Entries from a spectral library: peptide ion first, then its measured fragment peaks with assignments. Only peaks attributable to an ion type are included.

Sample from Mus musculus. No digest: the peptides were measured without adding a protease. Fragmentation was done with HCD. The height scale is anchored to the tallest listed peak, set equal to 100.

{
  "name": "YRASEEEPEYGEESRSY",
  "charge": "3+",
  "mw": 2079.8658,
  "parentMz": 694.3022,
  "peaks": {"102.056": [21, "E immonium"],"136.076": [89, "Y immonium"],"182.082": [12, "y1"],"187.072": [7, "GE internal"],"199.108": [24, "EP-CO internal"],"221.093": [8, "YG internal"],"227.103": [52, "EP internal"],"269.114": [6, "y2"],"390.167": [6, "PEY internal"],"481.716": [8, "b8²⁺"],"495.713": [9, "y8²⁺"],"512.248": [23, "y4"],"599.756": [10, "y10-H2O²⁺"],"607.285": [11, "b5"],"608.761": [43, "y10²⁺"],"641.291": [26, "y5"],"736.328": [28, "b6"],"770.333": [17, "y6"],"827.355": [87, "y7"],"837.376": [20, "a7"],"865.371": [100, "b7"],"990.419": [48, "y8"],"1063.472": [7, "a9"],"1091.467": [52, "b9"],"1101.451": [6, "y9-H2O"],"1119.461": [13, "y9"],"1216.516": [16, "y10"]}
}
Estimated confidence: very high

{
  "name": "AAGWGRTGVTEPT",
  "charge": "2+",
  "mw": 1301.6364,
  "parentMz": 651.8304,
  "peaks": {"102.056": [7, "y1-H2O"],"115.087": [5, "a2"],"120.066": [5, "y1"],"143.082": [5, "b2"],"159.092": [8, "W immonium"],"199.108": [7, "y2-H2O"],"217.119": [100, "y2"],"856.444": [7, "b9"],"917.471": [5, "y9"],"957.492": [7, "b10"],"1058.541": [13, "a11"],"1086.536": [52, "b11"]}
}
Estimated confidence: very high

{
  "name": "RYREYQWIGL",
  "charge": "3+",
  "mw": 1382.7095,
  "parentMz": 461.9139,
  "peaks": {"132.102": [67, "y1"],"136.076": [6, "Y immonium"],"159.092": [38, "W immonium"],"171.113": [7, "y2-H2O"],"189.124": [64, "y2"],"303.162": [5, "b4²⁺"],"384.694": [5, "b5²⁺"],"448.723": [66, "b6²⁺"],"541.763": [100, "b7²⁺"],"598.305": [38, "b8²⁺"],"626.816": [54, "b9²⁺"],"879.412": [6, "b6-NH3"]}
}
Estimated confidence: very high